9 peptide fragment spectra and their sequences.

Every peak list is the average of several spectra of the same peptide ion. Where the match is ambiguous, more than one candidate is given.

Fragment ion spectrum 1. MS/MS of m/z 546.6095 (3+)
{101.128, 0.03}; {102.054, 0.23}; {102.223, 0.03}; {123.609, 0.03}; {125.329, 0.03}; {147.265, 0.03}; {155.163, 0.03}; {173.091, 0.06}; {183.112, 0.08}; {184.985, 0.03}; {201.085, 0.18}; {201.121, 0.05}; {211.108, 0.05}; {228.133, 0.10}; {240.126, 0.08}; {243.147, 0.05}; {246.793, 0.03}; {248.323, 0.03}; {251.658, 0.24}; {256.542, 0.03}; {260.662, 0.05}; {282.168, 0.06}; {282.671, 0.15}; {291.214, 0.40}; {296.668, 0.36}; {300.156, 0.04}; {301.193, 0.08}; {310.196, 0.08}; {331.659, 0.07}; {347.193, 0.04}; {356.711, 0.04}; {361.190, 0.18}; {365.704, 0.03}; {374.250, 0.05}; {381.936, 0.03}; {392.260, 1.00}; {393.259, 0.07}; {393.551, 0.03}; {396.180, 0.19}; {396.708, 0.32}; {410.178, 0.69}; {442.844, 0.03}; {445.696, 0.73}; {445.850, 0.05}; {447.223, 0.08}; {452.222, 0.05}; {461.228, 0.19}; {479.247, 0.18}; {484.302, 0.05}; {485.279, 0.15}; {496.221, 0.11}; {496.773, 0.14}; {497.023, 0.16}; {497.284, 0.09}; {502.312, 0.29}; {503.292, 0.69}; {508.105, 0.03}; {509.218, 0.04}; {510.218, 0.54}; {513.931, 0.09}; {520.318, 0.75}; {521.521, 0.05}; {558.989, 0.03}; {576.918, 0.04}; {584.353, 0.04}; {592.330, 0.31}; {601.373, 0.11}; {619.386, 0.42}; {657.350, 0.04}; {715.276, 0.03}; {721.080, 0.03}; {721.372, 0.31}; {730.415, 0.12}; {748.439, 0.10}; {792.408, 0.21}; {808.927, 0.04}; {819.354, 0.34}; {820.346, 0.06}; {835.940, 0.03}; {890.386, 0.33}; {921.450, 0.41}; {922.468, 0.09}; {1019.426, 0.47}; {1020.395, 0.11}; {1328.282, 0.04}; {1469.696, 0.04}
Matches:
#1 (itraq4)-HQS(ph)LEAEVQTK(itraq4) [very strong]
Calculated monoisotopic mass: 1636.8065 Da
Intensity explained: 79%
Peak annotations: 102.054: immonium E; 173.091: int. EA-CO; 201.085: int. EA; 228.133: int. VQ; 240.126: b3-H3PO4++; 251.658: y3-H2O++; 260.662: y3++; 282.168: b1; 291.214: y1; 296.668: b4-H3PO4++; 300.156: int. AEV; 301.193: y4-H2O++; 310.196: y4++; 361.190: b5-H3PO4++; 374.250: y2-H2O; 392.260: y2; 393.259: y2 isotope; 396.708: b6-H3PO4++; 410.178: b5++; 445.696: b6++; 461.228: b7-H3PO4++; 479.247: b3-H3PO4; 502.312: y3-H2O; 503.292: y3-NH3; 510.218: b7++; 520.318: y3; 592.330: b4-H3PO4; 601.373: y4-H2O; 619.386: y4; 721.372: b5-H3PO4; 730.415: y5-H2O; 792.408: b6-H3PO4; 819.354: b5; 820.346: b5 isotope; 890.386: b6; 921.450: b7-H3PO4; 922.468: b7-H3PO4 isotope; 1019.426: b7

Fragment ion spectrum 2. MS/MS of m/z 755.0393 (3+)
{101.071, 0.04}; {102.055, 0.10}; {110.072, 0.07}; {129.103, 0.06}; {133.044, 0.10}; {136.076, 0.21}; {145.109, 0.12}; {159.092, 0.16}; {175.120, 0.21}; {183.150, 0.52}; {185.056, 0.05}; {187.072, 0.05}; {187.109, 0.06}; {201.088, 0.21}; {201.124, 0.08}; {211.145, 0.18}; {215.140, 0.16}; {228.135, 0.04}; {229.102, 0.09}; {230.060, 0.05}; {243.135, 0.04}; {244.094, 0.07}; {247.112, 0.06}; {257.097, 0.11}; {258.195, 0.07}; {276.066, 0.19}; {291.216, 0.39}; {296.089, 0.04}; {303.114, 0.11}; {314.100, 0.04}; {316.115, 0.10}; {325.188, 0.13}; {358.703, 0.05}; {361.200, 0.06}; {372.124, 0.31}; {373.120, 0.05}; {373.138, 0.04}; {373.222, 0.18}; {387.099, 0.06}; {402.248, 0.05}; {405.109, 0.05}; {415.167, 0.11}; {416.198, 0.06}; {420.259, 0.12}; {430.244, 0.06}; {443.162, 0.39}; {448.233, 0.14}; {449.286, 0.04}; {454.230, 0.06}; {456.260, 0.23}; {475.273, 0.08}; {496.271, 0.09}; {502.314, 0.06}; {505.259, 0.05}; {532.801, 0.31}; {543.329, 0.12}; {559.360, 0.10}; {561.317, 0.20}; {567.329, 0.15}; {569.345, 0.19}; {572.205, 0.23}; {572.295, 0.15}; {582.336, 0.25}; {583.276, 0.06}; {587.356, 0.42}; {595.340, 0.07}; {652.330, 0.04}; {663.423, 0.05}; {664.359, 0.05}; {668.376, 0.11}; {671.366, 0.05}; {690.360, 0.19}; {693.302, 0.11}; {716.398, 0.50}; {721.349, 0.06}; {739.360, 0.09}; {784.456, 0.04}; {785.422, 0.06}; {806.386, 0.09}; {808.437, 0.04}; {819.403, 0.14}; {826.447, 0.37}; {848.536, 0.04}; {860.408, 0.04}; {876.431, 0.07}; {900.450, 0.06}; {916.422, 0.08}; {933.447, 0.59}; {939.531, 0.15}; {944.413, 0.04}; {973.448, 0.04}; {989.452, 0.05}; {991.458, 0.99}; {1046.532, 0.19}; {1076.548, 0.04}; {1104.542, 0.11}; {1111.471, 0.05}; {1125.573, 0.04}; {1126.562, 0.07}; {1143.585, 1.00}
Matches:
#1 (itraq4)-LDTIEC(cam)DIP(ox)INEELSWR [very strong]
Calculated monoisotopic mass: 2262.0960 Da
Intensity explained: 38%
Peak annotations: 102.055: immonium E; 133.044: immonium C(cam); 145.109: cleaved tag; 159.092: immonium W; 175.120: y1; 258.195: b1; 361.200: y2; 373.138: int. NEE; 373.222: b2; 387.099: int. EC(cam)D-H2O; 405.109: int. EC(cam)D; 448.233: y3; 456.260: b3-H2O; 559.360: a4; 561.317: y4; 569.345: b4-H2O; 587.356: b4; 690.360: y5; 716.398: b5; 819.403: y6; 876.431: b6; 916.422: y7-NH3; 933.447: y7; 973.448: b7-H2O; 991.458: b7; 1046.532: y8; 1076.548: a8; 1104.542: b8

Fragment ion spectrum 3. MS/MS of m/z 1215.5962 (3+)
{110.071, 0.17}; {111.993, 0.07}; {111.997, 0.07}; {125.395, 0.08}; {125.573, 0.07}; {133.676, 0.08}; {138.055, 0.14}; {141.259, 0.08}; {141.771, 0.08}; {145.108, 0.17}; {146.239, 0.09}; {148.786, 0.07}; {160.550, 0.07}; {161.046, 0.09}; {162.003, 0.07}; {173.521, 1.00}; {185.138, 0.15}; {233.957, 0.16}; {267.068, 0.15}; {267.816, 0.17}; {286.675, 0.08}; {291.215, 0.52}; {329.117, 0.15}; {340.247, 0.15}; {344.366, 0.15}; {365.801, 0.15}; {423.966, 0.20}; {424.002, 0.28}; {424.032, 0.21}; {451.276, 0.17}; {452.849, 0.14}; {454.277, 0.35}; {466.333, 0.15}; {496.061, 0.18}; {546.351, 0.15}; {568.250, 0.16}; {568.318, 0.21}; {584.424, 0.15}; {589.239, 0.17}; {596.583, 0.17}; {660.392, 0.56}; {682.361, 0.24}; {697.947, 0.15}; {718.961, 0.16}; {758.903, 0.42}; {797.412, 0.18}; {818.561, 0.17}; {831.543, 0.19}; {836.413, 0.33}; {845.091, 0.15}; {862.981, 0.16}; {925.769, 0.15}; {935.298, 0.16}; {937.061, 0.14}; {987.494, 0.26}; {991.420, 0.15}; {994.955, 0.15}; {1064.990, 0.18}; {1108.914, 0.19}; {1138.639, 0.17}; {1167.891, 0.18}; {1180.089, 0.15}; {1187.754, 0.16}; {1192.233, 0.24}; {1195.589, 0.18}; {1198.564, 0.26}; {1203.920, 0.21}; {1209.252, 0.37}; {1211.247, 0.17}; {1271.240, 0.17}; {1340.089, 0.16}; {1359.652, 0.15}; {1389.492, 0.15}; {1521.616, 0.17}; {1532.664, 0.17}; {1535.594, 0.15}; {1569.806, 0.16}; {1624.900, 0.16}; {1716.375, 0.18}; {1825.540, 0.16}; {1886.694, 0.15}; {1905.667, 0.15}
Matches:
#1 (itraq4)-K(itraq4)ENPK(itraq4)EENDNNNDNK(itraq4)SNSNSNNNYK(itraq4) [strong]
Calculated monoisotopic mass: 3643.7668 Da
Intensity explained: 24%
Peak annotations: 145.108: cleaved tag; 291.215: y1; 454.277: y2; 546.351: b2; 568.318: y3; 660.392: b3; 682.361: y4; 758.903: b9++; 836.413: y12++; 987.494: b13++; 1064.990: y16++; 1198.564: y9

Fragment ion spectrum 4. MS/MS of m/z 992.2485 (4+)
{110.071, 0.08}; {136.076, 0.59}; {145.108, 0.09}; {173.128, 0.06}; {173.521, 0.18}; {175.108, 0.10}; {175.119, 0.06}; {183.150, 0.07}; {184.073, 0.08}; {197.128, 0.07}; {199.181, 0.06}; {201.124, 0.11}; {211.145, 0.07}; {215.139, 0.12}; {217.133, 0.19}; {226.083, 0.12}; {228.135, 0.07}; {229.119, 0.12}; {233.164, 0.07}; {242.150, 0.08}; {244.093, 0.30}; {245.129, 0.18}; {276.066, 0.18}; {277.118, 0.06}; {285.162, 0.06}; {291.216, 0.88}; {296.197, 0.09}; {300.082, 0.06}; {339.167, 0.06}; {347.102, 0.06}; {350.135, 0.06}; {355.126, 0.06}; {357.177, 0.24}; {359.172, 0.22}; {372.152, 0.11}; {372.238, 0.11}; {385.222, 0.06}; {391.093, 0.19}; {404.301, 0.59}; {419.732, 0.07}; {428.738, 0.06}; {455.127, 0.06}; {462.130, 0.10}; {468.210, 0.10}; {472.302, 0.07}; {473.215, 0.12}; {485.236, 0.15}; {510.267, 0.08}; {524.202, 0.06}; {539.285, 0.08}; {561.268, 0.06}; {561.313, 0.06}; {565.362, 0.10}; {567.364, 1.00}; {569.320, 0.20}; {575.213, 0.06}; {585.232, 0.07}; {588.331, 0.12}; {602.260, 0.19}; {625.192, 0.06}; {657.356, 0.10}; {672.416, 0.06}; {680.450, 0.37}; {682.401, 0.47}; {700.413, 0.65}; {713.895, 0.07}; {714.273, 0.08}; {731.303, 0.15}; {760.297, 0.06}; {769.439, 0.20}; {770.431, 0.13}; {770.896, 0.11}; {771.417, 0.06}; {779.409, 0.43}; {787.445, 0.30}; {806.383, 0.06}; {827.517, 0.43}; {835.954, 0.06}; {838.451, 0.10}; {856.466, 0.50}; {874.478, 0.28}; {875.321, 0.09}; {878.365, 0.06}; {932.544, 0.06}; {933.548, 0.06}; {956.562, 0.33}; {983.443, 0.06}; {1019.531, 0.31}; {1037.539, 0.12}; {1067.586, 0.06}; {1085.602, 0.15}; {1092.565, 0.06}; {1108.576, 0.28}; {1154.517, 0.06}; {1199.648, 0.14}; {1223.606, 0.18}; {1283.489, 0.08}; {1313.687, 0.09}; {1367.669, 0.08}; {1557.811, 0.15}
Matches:
#1 (itraq4)-LNQSISSYADC(cam)DLQNEIISLPFNNEEFIYLK(itraq4) [very strong]
Calculated monoisotopic mass: 3964.9648 Da
Intensity explained: 78%
Peak annotations: 136.076: immonium Y; 145.108: cleaved tag; 173.128: int. SI-CO; 183.150: int. LP-CO; 201.124: int. SI; 211.145: int. LP; 217.133: int. PF-CO; 226.083: int. NE-H2O; 229.119: int. DL; 242.150: int. LQ; 244.093: int. NE; 245.129: int. PF; 276.066: int. DC(cam); 277.118: int. EF; 291.216: y1; 347.102: int. ADC(cam); 350.135: int. YAD; 357.177: int. DLQ; 359.172: int. PFN; 372.152: int. QNE; 372.238: b2; 391.093: int. DC(cam)D; 404.301: y2; 462.130: int. ADC(cam)D; 472.302: a3; 473.215: int. PFNN; 485.236: int. LQNE; 567.364: y3; 569.320: b4-H2O; 602.260: int. PFNNE; 672.416: a5; 680.450: y4; 682.401: b5-H2O; 700.413: b5; 731.303: int. PFNNEE; 769.439: b6-H2O; 770.431: b6-H2O isotope; 770.896: y11-NH3++; 779.409: y11++; 787.445: b6; 827.517: y5; 835.954: y12++; 856.466: b7-H2O; 874.478: b7; 956.562: y6; 1019.531: b8-H2O; 1037.539: b8; 1067.586: y7-H2O; 1085.602: y7; 1108.576: b9; 1199.648: y8; 1223.606: b10; 1313.687: y9; 1557.811: y11

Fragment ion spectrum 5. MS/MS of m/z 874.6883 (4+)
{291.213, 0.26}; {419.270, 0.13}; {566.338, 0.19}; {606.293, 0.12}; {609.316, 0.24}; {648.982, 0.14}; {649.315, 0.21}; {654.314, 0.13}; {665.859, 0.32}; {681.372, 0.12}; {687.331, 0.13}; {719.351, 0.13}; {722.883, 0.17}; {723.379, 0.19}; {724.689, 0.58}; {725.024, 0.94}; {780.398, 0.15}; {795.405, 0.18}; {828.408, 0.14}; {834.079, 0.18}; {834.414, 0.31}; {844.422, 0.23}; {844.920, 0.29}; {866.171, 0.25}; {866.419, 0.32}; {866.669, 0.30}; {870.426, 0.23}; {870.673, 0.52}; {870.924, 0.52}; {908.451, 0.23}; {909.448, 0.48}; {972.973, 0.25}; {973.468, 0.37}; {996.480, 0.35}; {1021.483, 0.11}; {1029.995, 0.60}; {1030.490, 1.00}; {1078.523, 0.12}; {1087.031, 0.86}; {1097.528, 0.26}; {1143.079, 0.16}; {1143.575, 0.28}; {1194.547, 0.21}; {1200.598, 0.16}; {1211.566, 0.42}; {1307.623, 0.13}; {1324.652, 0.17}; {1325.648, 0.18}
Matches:
#1 (itraq4)-LK(itraq4)SEDQNNINNEQENILNTSNNDFQK(itraq4) [very strong]
Calculated monoisotopic mass: 3494.7239 Da
Intensity explained: 65%
Peak annotations: 291.213: y1; 419.270: y2; 566.338: y3; 606.293: y9++; 609.316: b8++; 654.314: y10-NH3++; 665.859: b9++; 722.883: b10++; 723.379: b10++ isotope; 795.405: y5; 844.422: b12++; 844.920: b12++ isotope; 870.426: p-NH3++++; 870.673: p-NH3++++ isotope; 870.924: p-NH3++++ 2nd isotope; 908.451: b13++; 909.448: y6; 972.973: b14++; 973.468: b14++ isotope; 996.480: y7; 1021.483: b15-NH3++; 1029.995: b15++; 1030.490: b15++ isotope; 1097.528: y8; 1143.079: b17++; 1143.575: b17++ isotope; 1194.547: y9-NH3; 1200.598: b8-NH3; 1211.566: y9; 1307.623: y10-NH3; 1324.652: y10; 1325.648: y10 isotope

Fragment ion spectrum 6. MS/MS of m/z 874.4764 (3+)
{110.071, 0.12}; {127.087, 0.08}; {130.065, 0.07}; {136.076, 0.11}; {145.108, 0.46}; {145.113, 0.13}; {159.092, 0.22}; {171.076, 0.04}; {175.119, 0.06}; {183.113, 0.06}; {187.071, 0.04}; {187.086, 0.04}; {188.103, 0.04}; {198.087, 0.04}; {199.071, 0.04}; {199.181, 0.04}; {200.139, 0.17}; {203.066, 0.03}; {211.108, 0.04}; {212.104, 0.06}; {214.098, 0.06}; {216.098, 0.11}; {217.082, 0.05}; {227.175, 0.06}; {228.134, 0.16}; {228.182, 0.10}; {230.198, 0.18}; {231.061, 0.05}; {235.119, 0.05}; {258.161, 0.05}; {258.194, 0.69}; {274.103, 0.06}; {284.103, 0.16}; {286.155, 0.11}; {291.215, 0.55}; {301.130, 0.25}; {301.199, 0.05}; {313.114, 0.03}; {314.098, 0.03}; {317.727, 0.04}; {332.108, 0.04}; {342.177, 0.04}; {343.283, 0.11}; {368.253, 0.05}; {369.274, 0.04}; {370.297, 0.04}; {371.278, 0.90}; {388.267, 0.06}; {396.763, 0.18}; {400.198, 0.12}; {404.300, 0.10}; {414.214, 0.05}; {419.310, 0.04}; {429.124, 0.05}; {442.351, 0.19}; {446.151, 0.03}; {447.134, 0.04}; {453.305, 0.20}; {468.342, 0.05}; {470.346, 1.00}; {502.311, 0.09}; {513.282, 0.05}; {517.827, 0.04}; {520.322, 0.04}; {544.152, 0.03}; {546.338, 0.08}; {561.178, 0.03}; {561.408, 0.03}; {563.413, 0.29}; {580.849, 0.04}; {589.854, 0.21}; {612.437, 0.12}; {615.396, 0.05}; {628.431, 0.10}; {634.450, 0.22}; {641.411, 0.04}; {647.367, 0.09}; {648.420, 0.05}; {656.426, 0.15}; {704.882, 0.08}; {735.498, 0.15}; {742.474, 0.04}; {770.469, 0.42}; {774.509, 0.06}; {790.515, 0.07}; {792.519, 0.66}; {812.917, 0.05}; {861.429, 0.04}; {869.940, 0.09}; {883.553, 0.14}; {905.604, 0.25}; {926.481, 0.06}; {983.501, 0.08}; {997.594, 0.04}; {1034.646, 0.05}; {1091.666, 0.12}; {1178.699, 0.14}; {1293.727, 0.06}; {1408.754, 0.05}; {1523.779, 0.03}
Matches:
#1 (itraq4)-LIVWNINTDDDSGEIGTAK(itraq4)K(itraq4) [very strong]
Calculated monoisotopic mass: 2620.4074 Da
Intensity explained: 83%
Peak annotations: 145.108: cleaved tag; 159.092: immonium W; 187.071: int. GE; 188.103: int. NT-CO; 198.087: int. NT-H2O; 199.071: int. TD-H2O; 200.139: int. NI-CO; 203.066: int. DS; 216.098: int. NT; 217.082: int. TD; 228.134: int. NI; 230.198: a1; 231.061: int. DD; 258.161: int. VW-CO; 258.194: b1; 274.103: int. SGE; 286.155: int. VW; 291.215: y1; 301.130: int. WN; 314.098: int. TDD-H2O; 317.727: y3++; 332.108: int. TDD; 342.177: int. NIN; 343.283: a2; 368.253: y4++; 371.278: b2; 396.763: y5++; 400.198: int. VWN; 414.214: int. WNI; 442.351: a3; 446.151: int. NTDD; 447.134: int. TDDD; 453.305: y6++; 470.346: b3; 502.311: int. GTAK(itraq4); 513.282: int. IVWN; 517.827: y7++; 546.338: y8++; 563.413: y2; 580.849: y9-H2O++; 589.854: y9++; 628.431: a4; 634.450: y3; 647.367: y10++; 656.426: b4; 704.882: y11++; 735.498: y4; 742.474: a5; 770.469: b5; 774.509: y5-H2O; 792.519: y5; 812.917: y13++; 861.429: y14-NH3++; 869.940: y14++; 883.553: b6; 905.604: y6; 926.481: y15++; 983.501: y16++; 997.594: b7; 1034.646: y7; 1091.666: y8; 1178.699: y9; 1293.727: y10; 1408.754: y11; 1523.779: y12

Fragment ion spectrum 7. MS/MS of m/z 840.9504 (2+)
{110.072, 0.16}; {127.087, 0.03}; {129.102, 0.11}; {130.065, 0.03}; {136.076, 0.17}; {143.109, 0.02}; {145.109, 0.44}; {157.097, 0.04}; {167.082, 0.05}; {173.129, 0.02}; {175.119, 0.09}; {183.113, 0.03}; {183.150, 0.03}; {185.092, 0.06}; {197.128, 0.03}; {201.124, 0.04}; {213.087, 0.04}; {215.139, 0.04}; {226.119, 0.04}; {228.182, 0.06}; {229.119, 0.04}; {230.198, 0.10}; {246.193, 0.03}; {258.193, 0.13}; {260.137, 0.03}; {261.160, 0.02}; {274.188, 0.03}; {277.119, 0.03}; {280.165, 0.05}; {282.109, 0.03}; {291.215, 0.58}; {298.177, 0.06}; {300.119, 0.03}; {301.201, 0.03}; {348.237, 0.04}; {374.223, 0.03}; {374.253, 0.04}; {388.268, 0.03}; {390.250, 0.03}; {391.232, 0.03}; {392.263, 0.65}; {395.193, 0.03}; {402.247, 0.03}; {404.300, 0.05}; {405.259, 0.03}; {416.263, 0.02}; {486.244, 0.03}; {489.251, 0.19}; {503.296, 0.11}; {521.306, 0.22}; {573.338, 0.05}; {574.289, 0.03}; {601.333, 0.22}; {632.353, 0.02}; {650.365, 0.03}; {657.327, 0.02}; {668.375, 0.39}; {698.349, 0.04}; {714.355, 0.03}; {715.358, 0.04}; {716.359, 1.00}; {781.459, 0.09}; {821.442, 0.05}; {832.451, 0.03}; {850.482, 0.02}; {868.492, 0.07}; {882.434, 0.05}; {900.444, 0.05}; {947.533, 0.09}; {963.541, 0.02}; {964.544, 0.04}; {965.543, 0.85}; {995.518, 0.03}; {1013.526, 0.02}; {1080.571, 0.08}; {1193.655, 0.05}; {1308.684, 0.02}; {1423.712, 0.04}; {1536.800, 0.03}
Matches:
#1 (itraq4)-IDDLDPSIFETK(itraq4) [very strong]
Calculated monoisotopic mass: 1679.8862 Da
Intensity explained: 78%
Peak annotations: 145.109: cleaved tag; 157.097: int. PS-CO; 167.082: int. PS-H2O; 173.129: int. SI-CO; 183.113: int. SI-H2O; 185.092: int. PS; 201.124: int. SI; 213.087: int. DP; 229.119: int. DL; 230.198: a1; 258.193: b1; 261.160: int. IF; 274.188: y1-NH3; 277.119: int. FE; 280.165: int. PSI-H2O; 282.109: int. DPS-H2O; 291.215: y1; 298.177: int. PSI; 300.119: int. DPS; 374.253: y2-H2O; 392.263: y2; 503.296: y3-H2O; 521.306: y3; 573.338: a4; 574.289: int. PSIFE; 601.333: b4; 650.365: y4-H2O; 668.375: y4; 698.349: b5-H2O; 716.359: b5; 781.459: y5; 850.482: y6-H2O; 868.492: y6; 882.434: b7-H2O; 900.444: b7; 947.533: y7-H2O; 965.543: y7; 995.518: b8-H2O; 1013.526: b8; 1080.571: y8; 1193.655: y9; 1308.684: y10; 1423.712: y11

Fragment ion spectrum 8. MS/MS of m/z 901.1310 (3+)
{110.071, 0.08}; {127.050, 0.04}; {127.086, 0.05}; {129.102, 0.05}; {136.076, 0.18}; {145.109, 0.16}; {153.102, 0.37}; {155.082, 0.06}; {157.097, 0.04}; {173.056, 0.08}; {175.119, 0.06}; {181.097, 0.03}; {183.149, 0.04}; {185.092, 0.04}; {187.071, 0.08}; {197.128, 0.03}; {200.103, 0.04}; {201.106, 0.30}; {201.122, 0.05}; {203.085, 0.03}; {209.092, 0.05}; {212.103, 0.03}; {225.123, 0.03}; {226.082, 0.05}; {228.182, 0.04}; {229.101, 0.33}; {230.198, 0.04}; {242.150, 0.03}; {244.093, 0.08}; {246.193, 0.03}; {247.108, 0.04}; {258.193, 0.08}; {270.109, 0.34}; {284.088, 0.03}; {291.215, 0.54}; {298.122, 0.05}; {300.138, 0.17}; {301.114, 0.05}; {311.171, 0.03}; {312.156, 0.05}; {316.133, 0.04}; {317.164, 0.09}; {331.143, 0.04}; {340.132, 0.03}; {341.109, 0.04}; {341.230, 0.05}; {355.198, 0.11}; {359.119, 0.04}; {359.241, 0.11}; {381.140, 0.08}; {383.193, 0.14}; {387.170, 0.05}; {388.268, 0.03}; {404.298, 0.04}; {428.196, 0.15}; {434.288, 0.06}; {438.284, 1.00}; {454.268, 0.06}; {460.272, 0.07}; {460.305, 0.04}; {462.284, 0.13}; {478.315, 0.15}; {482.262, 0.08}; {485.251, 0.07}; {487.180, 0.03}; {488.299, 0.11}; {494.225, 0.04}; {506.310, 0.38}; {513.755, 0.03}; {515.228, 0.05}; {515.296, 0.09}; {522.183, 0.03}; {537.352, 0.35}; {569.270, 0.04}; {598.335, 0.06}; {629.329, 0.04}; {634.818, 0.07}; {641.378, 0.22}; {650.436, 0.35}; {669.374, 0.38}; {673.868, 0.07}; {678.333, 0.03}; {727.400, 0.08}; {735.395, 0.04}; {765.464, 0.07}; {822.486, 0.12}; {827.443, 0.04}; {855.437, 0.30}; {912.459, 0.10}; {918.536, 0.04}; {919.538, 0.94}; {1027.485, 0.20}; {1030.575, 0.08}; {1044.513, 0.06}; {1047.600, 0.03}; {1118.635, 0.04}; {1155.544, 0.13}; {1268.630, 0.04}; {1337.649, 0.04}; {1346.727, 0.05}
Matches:
#1 (itraq4)-ITFYGEGDQLSPMAQPGDLVFK(itraq4) [very strong]
Calculated monoisotopic mass: 2700.3713 Da
Intensity explained: 78%
Peak annotations: 127.086: int. PG-CO; 136.076: immonium Y; 145.109: cleaved tag; 155.082: int. PG; 157.097: int. SP-CO; 173.056: int. GD; 185.092: int. SP; 187.071: int. GE; 200.103: int. AQ; 201.106: int. PM-CO; 201.122: int. LS; 203.085: int. MA; 229.101: int. PM; 230.198: a1; 242.150: int. QL; 244.093: int. DQ; 258.193: b1; 270.109: int. PGD; 291.215: y1; 298.122: int. SPM-H2O; 300.138: int. PMA; 301.114: int. GDQ; 316.133: int. SPM; 331.143: int. MAQ; 341.230: b2-H2O; 359.119: int. GEGD; 359.241: b2; 383.193: int. PGDL; 387.170: int. SPMA; 428.196: int. PMAQ; 438.284: y2; 460.272: y7++; 478.315: a3; 482.262: int. PGDLV; 488.299: b3-H2O; 506.310: b3; 515.296: y8-H2O++; 537.352: y3; 629.329: int. PGDLVF; 641.378: a4; 650.436: y4; 669.374: b4; 673.868: y11++; 765.464: y5; 822.486: y6; 827.443: a6; 855.437: b6; 912.459: b7; 919.538: y7; 1027.485: b8; 1030.575: y8-NH3; 1047.600: y8; 1118.635: y9; 1155.544: b9; 1268.630: b10; 1337.649: b11-H2O; 1346.727: y11

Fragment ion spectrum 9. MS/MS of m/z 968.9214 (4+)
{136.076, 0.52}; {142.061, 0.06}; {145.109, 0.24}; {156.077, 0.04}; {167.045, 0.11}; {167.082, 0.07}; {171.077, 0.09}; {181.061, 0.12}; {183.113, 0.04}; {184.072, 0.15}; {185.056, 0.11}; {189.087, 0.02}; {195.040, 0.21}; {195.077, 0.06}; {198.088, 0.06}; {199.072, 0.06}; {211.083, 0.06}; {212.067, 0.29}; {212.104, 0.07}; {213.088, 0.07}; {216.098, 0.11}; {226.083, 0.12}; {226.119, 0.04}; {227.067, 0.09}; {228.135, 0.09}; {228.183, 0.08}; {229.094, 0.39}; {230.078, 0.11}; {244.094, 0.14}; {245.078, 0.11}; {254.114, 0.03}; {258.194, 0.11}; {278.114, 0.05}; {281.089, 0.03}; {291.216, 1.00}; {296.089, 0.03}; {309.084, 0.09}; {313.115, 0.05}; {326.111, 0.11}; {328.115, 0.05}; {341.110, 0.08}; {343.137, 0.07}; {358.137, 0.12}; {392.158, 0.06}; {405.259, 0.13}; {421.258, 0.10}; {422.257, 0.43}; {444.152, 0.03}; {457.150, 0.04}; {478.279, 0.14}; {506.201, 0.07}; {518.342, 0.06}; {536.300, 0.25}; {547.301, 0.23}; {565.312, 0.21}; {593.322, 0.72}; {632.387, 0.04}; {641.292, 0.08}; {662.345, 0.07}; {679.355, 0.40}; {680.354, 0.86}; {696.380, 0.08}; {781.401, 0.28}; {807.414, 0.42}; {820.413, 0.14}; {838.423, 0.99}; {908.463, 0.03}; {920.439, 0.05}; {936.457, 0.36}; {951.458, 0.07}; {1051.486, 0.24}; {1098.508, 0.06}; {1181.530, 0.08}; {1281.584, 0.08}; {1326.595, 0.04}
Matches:
#1 (itraq4)-LYGSNQEDETSTNNNMNNNYVNNEMGTSGNMK(itraq4) [very strong]
Calculated monoisotopic mass: 3871.6563 Da
Intensity explained: 76%
Peak annotations: 136.076: immonium Y; 145.109: cleaved tag; 171.077: int. TS-H2O; 189.087: int. TS; 198.088: int. TN-H2O; 216.098: int. TN; 226.083: int. NE-H2O; 227.067: int. ED-H2O; 229.094: int. NN; 244.094: int. NE; 245.078: int. ED; 258.194: b1; 278.114: int. NY; 291.216: y1; 343.137: int. NNN; 358.137: int. NNE; 392.158: int. NNY; 421.258: b2; 422.257: y2; 478.279: b3; 506.201: int. NNNY; 536.300: y3; 547.301: b4-H2O; 565.312: b4; 593.322: y4; 679.355: b5; 680.354: y5; 781.401: y6; 807.414: b6; 820.413: y7-H2O; 838.423: y7; 908.463: a7; 936.457: b7; 951.458: y8-H2O; 1051.486: b8; 1098.508: y9; 1281.584: b10; 1326.595: y11

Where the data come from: Species sampled: Plasmodium falciparum. MS2 fragmentation method: HCD.